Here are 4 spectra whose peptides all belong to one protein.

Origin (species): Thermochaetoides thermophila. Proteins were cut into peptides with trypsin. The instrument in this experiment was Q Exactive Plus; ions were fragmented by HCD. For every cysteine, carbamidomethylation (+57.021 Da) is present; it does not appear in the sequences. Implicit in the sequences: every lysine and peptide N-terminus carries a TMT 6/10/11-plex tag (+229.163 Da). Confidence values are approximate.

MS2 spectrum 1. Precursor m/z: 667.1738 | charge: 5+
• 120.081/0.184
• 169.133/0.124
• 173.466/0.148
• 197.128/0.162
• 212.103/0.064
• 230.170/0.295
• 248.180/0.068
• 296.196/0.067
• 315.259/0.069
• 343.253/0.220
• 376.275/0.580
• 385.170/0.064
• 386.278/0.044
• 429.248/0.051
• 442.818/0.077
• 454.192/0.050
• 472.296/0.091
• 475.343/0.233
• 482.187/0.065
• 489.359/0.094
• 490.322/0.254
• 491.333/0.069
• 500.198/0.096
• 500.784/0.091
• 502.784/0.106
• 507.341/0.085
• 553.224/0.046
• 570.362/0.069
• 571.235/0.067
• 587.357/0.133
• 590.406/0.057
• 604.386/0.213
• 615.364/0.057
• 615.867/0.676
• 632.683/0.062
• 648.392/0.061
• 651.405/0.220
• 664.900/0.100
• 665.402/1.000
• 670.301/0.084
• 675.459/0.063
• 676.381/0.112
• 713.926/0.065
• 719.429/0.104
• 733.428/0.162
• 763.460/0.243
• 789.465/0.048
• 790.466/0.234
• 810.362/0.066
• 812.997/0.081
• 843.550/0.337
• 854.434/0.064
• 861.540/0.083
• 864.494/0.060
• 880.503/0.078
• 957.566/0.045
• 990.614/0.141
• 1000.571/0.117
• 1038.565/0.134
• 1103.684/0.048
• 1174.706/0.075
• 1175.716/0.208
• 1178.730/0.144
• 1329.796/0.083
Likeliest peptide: KLAIECGVPVVPGTEDAVGTFEEVK (firm)
Fragment annotation:
* 665.402 = b8++
* 615.867 = b7++
* 376.275 = y1+
* 230.170 = tag ion
* 763.460 = b10++
* 475.343 = y2+
* 604.386 = y3+
* 120.081 = F immonium
* 733.428 = y4+
* 197.128 = internal VP
* 1038.565 = y7+
* 587.357 = b6++
* 169.133 = internal VP-CO
* 500.198 = internal PGTED
* 507.341 = b5++
* 1329.796 = b8+
* 812.997 = b11++
* 880.503 = y5+
* 442.818 = b4++
* 571.235 = internal PGTEDA
* 296.196 = internal VPV
* 713.926 = b9++
* 854.434 = y14++
* 385.170 = internal PGTE
* 386.278 = b3++

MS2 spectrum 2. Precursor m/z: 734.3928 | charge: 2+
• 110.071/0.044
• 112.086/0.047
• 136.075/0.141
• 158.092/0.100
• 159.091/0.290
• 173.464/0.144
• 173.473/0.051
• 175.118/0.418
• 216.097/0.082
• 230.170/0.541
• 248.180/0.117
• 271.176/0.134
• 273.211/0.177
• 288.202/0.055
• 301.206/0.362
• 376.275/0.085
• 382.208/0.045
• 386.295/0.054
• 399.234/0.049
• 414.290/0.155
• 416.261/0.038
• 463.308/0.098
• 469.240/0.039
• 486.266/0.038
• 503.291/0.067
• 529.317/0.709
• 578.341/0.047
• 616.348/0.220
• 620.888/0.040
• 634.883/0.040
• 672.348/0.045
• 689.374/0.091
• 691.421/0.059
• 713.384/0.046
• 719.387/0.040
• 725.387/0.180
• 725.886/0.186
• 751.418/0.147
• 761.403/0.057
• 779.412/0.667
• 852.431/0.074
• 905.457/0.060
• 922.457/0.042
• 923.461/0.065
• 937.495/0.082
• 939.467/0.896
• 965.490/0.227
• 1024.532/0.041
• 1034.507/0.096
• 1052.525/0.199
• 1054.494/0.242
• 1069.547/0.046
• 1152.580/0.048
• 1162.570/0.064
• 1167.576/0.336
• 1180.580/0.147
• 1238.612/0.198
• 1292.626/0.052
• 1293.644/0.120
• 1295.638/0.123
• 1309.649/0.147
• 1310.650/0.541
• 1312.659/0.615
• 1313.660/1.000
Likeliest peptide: ALDSYWSQLR (firm)
Fragment annotation:
* 939.467 = y7+
* 529.317 = b3+
* 779.412 = b5+
* 230.170 = tag ion
* 175.118 = y1+
* 301.206 = b1+
* 1167.576 = y9+
* 159.091 = W immonium
* 1054.494 = y8+
* 965.490 = b6+
* 616.348 = b4+
* 1052.525 = b7+
* 725.886 = p-H2O++ isotope
* 725.387 = p-H2O++
* 273.211 = a1+
* 414.290 = b2+
* 1180.580 = b8+
* 751.418 = a5+
* 136.075 = Y immonium
* 271.176 = y2-NH3+
* 158.092 = y1-NH3+
* 1034.507 = b7-H2O+
* 689.374 = y5+
* 937.495 = a6+
* 216.097 = internal SQ
* 852.431 = y6+
* 503.291 = y4+
* 1162.570 = b8-H2O+
* 761.403 = b5-H2O+
* 288.202 = y2+
* 386.295 = a2+
* 399.234 = y3-NH3+
* 1152.580 = a8+
* 112.086 = R-NH3 immonium
* 672.348 = y5-NH3+
* 1024.532 = a7+
* 486.266 = y4-NH3+
* 416.261 = y3+

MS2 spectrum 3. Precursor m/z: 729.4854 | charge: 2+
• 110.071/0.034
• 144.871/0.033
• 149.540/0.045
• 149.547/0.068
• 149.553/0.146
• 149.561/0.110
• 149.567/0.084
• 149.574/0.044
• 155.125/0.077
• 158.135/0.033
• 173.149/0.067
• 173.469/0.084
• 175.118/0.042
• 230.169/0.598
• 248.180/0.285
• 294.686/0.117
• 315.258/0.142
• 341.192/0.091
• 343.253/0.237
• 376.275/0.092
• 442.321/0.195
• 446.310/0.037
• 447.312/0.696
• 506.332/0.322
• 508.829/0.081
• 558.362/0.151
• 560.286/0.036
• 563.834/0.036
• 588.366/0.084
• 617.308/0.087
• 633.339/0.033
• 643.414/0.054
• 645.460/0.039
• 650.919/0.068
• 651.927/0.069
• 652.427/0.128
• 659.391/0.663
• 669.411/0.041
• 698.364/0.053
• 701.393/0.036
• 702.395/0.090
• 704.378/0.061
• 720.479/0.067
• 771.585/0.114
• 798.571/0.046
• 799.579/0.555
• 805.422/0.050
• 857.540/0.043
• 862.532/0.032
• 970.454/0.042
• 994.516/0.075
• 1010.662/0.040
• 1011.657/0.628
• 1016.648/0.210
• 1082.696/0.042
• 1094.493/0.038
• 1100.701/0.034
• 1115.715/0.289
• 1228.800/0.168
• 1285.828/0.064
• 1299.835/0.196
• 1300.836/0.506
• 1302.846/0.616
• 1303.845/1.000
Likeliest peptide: IVKPDAK (good)
Fragment annotation:
* 447.312 = y2+
* 659.391 = y4+
* 1011.657 = b5+
* 230.169 = tag ion
* 799.579 = b3+
* 506.332 = b5++
* 1115.715 = y6+
* 343.253 = b1+
* 1016.648 = y5+
* 442.321 = b2+
* 558.362 = y6++
* 315.258 = a1+
* 771.585 = a3+
* 376.275 = y1+
* 508.829 = y5++
* 720.479 = p-H2O++
* 1082.696 = b6+
* 669.411 = internal VKPD

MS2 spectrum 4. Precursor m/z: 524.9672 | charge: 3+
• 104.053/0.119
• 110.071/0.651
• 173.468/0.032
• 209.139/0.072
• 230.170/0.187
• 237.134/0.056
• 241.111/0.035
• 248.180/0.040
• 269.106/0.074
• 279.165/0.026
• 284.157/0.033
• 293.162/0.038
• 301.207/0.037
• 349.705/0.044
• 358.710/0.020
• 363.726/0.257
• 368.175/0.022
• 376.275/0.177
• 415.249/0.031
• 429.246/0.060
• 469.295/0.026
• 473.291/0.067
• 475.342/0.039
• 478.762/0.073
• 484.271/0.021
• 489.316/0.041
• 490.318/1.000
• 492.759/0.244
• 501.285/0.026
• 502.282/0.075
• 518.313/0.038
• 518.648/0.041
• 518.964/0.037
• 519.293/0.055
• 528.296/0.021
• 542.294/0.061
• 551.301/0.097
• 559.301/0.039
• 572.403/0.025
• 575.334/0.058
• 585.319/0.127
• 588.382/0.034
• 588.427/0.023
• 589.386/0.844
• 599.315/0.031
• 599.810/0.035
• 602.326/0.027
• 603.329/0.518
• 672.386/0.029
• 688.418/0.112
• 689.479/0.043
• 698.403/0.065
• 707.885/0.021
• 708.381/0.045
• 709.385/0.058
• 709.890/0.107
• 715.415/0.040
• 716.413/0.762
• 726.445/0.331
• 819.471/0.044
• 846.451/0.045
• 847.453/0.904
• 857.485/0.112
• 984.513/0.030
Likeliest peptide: ANSTIMHVNK (firm)
Fragment annotation:
* 490.318 = y2+
* 847.453 = b6+
* 589.386 = y3+
* 716.413 = b5+
* 110.071 = H immonium
* 603.329 = b4+
* 726.445 = y4+
* 363.726 = y4++
* 492.759 = b7++
* 230.170 = tag ion
* 376.275 = y1+
* 585.319 = b4-H2O+
* 104.053 = M immonium
* 688.418 = a5+
* 857.485 = y5+
* 502.282 = b3+
* 269.106 = internal MH
* 209.139 = internal HV-CO
* 473.291 = y2-NH3+
* 698.403 = b5-H2O+
* 542.294 = b8++
* 429.246 = y5++
* 575.334 = a4+
* 237.134 = internal HV
* 519.293 = p-NH3+++
* 301.207 = b1+
* 518.964 = p-H2O+++
* 241.111 = internal MH-CO
* 415.249 = b2+
* 599.315 = b9++
* 984.513 = b7+
* 368.175 = internal MHV
* 484.271 = b3-H2O+

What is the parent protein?
Pyruvate carboxylase (CTHT_0073000, G0SHQ5, Chaetomium thermophilum).

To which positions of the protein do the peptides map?
ANSTIMHVNK (31-40), KLAIECGVPVVPGTEDAVGTFEEVK (160-184), ALDSYWSQLR (844-853), IVKPDAK (1186-1192).

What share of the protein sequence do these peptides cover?
52 out of 1192 residues (4%).